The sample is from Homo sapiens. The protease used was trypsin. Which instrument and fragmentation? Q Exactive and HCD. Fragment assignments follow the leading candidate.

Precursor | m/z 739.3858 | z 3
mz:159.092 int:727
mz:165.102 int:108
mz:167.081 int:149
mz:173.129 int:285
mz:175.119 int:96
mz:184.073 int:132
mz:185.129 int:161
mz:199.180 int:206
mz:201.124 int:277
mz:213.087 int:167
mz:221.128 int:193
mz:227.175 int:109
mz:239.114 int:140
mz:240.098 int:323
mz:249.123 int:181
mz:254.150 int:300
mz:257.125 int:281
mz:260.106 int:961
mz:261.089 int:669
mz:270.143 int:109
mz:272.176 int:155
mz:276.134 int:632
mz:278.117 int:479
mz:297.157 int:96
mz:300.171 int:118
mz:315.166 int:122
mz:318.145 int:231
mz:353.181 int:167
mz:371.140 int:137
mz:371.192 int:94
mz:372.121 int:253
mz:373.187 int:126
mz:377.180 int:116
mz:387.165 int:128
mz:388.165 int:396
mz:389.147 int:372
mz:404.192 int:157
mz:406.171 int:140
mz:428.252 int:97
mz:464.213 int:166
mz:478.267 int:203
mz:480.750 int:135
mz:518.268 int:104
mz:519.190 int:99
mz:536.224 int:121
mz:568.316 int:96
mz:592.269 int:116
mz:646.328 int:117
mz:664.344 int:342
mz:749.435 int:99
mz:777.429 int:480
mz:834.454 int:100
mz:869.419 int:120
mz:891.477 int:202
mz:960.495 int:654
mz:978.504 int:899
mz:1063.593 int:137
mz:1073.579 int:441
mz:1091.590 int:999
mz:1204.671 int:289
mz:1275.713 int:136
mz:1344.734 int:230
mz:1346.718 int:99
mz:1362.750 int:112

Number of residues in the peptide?
The peptide has 20 residues.

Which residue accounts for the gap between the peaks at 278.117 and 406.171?
gap=128.054; residue=glutamine (Q); residue mass=128.059

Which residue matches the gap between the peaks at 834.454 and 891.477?
Here the gap is 57.023, a match for glycine (G) with its residue mass of 57.021.

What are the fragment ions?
{"y2 +QM": 278.12, "y3 +Q": 406.17, "b4": 478.27, "b5 +W": 664.34, "b6 +I": 777.43, "b7 +G": 834.45, "b8 +G": 891.48, "b9 +S": 978.50, "b10 +I": 1091.59, "b11 +L": 1204.67, "b12 +A": 1275.71, "b13 +S": 1362.75, "y2-H2O": 260.11, "y2-NH3": 261.09, "y3-H2O": 388.17, "y3-NH3": 389.15, "y4-NH3": 536.22, "b5-H2O": 646.33, "b9-H2O": 960.50, "b9-H2O(2+)": 480.75, "b10-H2O": 1073.58, "b13-H2O": 1344.73, "a6": 749.44, "a10": 1063.59, "internal-SI-CO": 173.13, "internal-LA": 185.13, "internal-IL-CO": 199.18, "internal-SI": 201.12, "internal-TF-CO": 221.13, "internal-IL": 227.18, "internal-TF": 249.12, "internal-QQ": 257.13, "internal-WI-CO": 272.18, "internal-FQ": 276.13, "internal-WI": 300.17, "internal-IGGS": 315.17, "internal-SVW": 373.19, "internal-TFQ": 377.18, "internal-FQQ": 404.19, "internal-STFQ": 464.21, "immonium W": 159.09}

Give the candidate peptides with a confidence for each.
KYSVWIGGSILASLSTFQQM [99%]

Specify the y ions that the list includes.
y2 and y3.

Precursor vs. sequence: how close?
The theoretical m/z is 739.3855, which gives an error of +0.4 ppm.

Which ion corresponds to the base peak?
m/z 1091.590: b10, the first 10 residues (KYSVWIGGSI), charge 1+.